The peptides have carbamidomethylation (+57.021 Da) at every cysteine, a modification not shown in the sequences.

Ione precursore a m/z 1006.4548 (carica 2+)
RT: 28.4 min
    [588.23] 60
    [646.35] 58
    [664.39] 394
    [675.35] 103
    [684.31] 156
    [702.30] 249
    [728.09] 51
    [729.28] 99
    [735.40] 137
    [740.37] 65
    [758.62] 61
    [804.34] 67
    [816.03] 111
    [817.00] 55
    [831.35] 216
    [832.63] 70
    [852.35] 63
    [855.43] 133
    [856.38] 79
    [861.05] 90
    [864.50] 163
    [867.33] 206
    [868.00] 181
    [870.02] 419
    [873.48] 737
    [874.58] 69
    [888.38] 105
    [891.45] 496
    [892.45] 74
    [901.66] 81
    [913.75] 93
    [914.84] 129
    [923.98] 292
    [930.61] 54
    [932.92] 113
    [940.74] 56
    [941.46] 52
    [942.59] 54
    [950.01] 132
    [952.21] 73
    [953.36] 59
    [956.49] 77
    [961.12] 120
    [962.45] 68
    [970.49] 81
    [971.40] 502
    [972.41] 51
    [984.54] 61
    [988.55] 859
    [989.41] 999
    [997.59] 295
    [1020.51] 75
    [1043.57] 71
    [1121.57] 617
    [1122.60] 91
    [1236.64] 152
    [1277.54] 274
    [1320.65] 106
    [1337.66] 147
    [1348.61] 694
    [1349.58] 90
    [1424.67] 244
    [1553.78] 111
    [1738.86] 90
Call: LCGQESTDTERAPGKDTF
Estimated probability: 99%
Runners-up: -
Formula: C82H130N24O33S
Theoretical neutral mass: 2010.8953 Da
Error: -0.1 ppm
Cleavages seen: 13 of 17
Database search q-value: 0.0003
Protein: Mannan-binding lectin serine protease 2 (MASP2, O00187)
Protein positions: 89-106
Measured neutral mass: 2010.895 Da
Specificity: one end was not made by the enzyme
Order not fixed by the main ion series: G3-Q4, P13-K15, D16-T17
Peak identities:
mz,ion
664.39,y6
735.40,y7 +A
891.45,y8 +R
1020.51,y9 +E
1121.57,y10 +T
1236.64,y11 +D
1337.66,y12 +T
1424.67,y13 +S
1553.78,y14 +E
1738.86,y16 +GQ
870.02,y16 2+
950.01,y17 2+ +C
588.23,b5
675.35,b6 +S
1277.54,b11
1348.61,b12 +A
816.03,b15 2+ +PGK
923.98,b17 2+ +DT
646.35,y6-H2O
861.05,y16-H2O 2+
1320.65,y12-NH3 or a12
997.59,precursor-H2O 2+
892.45,y8 iso1
1122.60,y10 iso1
1349.58,b12 iso1

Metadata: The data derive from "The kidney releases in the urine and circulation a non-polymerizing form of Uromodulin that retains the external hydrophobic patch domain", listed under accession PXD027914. Species of origin: Homo sapiens. The sample: method: Orbitrap Fusion Lumos, chymotrypsin digest, CID. Digestion enzyme: chymotrypsin. Ion dissociation was performed by CID. Expect fragment mass errors of up to 0.5 m/z.